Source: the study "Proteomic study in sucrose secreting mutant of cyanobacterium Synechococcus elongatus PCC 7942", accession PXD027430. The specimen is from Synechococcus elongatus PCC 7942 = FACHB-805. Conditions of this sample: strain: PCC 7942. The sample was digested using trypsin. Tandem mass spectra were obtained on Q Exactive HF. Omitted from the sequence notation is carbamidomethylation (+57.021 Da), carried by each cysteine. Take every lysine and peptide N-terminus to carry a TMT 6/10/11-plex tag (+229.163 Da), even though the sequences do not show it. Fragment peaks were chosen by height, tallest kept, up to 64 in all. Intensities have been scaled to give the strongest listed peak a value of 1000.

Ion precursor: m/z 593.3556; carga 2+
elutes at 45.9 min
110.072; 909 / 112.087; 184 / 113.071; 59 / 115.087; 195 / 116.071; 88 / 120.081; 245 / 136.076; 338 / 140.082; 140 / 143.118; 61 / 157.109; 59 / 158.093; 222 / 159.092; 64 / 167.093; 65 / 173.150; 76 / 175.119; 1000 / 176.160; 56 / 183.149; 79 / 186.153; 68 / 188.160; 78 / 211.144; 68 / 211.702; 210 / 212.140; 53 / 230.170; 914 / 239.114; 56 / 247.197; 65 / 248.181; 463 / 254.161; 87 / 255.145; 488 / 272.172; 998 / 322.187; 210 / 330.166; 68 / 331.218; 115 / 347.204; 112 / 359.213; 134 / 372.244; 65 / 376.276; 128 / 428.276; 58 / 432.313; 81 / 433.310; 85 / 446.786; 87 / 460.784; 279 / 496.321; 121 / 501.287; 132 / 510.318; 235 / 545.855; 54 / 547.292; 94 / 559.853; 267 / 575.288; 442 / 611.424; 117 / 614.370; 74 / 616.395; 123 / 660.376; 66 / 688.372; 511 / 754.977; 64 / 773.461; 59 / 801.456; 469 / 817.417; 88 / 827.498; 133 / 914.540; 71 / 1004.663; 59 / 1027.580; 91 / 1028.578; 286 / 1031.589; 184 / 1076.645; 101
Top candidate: ESEILIPR [99%]
PTMs: only the fixed ones
Molecular formula: C50[13C]4H93N12[15N]O16
Theoretical neutral mass: 1184.6968 Da
Matched intensity: 49%
Bond coverage: 6 of 7
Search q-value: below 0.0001
Protein: Oxalate decarboxylase (Synpcc7942_2388, Q31KK1)
Taxon: Synechococcus elongatus
Ion assignments: y1 at 175.119, y2 at 272.172, intact tag at 230.170, b4 at 688.372, y2-NH3 at 255.145, b5 at 801.456, b3 at 575.288, y1-NH3 at 158.093, Imm-R-NH3 at 112.087, b1 at 359.213, y7 at 827.498, y5 at 611.424, a1 at 331.218, a3 at 547.292, y2-H2O at 254.161, b6 at 914.540, SEI internal at 330.166, a4 at 660.376, y1-H2O at 157.109, a5 at 773.461